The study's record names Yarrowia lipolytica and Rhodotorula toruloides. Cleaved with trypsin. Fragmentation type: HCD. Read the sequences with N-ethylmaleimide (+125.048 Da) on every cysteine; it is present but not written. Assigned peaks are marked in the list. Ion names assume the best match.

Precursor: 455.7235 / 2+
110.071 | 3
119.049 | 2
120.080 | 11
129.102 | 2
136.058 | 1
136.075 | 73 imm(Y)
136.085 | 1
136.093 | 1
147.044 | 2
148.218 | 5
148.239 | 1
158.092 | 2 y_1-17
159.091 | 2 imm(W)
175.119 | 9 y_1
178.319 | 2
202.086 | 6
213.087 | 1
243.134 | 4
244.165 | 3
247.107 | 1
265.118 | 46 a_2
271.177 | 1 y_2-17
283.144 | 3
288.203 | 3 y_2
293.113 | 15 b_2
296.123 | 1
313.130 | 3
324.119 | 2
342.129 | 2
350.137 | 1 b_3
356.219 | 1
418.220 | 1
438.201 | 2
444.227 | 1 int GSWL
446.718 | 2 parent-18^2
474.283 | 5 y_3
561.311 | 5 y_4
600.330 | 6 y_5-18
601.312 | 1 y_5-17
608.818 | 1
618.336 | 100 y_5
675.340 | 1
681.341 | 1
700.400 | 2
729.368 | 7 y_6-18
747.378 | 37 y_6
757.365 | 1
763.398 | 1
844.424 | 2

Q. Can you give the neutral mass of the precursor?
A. Taking the proton mass 1.00728 off the m/z and then multiplying by 2 gives 909.432 Da.

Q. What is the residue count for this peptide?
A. It has 7 residues.

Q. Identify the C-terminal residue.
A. Arginine, written R.

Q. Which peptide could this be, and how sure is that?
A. YEGSWLR
How sure: 0.99

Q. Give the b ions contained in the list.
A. b2 and b3.

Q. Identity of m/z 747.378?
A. Peak at m/z 747.378, assigned y_6: the last 6 residues (EGSWLR), charge 1+.

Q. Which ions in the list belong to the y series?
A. y1, y2, y3, y4, y5 and y6.